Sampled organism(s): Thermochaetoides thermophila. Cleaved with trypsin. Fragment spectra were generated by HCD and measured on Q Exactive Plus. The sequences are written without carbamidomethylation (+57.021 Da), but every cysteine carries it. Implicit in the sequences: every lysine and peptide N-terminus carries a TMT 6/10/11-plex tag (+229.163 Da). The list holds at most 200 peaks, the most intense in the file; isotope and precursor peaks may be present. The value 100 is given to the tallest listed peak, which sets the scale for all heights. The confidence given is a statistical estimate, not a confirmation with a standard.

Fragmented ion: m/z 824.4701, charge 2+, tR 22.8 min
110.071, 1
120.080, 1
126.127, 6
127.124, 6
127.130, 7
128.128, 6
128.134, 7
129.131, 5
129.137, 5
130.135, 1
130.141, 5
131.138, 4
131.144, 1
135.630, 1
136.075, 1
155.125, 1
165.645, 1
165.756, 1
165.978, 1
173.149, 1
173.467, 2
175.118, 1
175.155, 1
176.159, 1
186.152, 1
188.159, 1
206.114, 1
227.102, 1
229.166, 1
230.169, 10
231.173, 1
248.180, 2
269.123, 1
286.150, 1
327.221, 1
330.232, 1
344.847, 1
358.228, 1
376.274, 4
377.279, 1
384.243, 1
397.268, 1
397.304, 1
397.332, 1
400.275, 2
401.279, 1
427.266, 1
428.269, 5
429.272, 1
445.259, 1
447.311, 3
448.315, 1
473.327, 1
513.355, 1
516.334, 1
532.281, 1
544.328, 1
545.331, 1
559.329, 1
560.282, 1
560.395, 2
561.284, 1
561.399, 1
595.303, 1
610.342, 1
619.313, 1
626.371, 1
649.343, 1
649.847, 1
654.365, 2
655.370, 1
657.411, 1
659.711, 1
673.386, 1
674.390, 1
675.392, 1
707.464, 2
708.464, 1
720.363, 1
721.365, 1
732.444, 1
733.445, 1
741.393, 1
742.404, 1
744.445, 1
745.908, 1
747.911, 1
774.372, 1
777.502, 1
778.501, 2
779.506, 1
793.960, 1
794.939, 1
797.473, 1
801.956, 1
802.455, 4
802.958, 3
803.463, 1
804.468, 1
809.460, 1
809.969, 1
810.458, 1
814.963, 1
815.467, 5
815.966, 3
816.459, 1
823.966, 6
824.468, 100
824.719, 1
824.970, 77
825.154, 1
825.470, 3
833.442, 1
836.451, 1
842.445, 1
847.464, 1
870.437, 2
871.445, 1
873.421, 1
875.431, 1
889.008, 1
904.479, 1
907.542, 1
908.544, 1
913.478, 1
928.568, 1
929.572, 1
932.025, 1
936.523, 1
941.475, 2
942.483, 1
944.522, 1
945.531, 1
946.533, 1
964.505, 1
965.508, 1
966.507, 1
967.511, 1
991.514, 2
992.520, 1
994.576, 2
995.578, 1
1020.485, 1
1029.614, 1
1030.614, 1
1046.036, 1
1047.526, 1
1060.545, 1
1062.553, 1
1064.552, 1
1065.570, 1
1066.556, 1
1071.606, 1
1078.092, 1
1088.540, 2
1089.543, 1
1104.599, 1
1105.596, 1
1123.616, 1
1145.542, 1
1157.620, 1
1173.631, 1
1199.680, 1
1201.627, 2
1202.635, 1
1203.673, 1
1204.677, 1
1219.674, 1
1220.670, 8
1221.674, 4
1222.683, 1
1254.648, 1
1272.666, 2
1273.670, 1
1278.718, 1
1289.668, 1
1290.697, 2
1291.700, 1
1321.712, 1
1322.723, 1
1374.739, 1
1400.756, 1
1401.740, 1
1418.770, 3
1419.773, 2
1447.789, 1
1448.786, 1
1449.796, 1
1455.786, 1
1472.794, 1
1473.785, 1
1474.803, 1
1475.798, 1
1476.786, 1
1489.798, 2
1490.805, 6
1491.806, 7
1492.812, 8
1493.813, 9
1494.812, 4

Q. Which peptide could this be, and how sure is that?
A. PTPESEAFLAK (prob. 0.99)

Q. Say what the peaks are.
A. 120.08 = immonium F, 126.13 = tag reporter, 127.12 = tag reporter, 127.13 = tag reporter, 128.13 = tag reporter, 128.13 = tag reporter, 129.13 = tag reporter, 129.14 = tag reporter, 130.14 = tag reporter, 130.14 = tag reporter, 131.14 = tag reporter, 131.14 = tag reporter, 230.17 = tag ion, 231.17 = tag ion iso1, 327.22 = b1, 376.27 = y1, 377.28 = y1 iso1, 400.28 = a2, 401.28 = a2 iso1, 428.27 = b2, 429.27 = b2 iso1, 447.31 = y2, 448.32 = y2 iso1, 560.40 = y3, 561.40 = y3 iso1, 626.37 = a4, 654.37 = b4, 655.37 = b4 iso1, 707.46 = y4, 708.46 = y4 iso1, 741.39 = b5, 778.50 = y5, 779.51 = y5 iso1, 815.47 = parent-H2O(2+), 815.97 = parent-H2O(2+) iso1, 824.47 = parent(2+), 824.97 = parent(2+) iso1, 825.47 = parent(2+) iso2, 842.45 = a6, 870.44 = b6, 871.45 = b6 iso1, 907.54 = y6, 908.54 = y6 iso1, 913.48 = a7, 941.48 = b7, 942.48 = b7 iso1, 994.58 = y7, 995.58 = y7 iso1, 1060.55 = a8, 1088.54 = b8, 1089.54 = b8 iso1, 1123.62 = y8, 1173.63 = a9, 1201.63 = b9, 1202.64 = b9 iso1, 1220.67 = y9, 1221.67 = y9 iso1, 1222.68 = y9 iso2, 1254.65 = b10-H2O, 1272.67 = b10, 1273.67 = b10 iso1, 1321.71 = y10, 1322.72 = y10 iso1

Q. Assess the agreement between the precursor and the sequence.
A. m/z calculated: 824.4715. Resulting error: -1.7 ppm.

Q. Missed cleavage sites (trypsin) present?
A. No missed cleavages.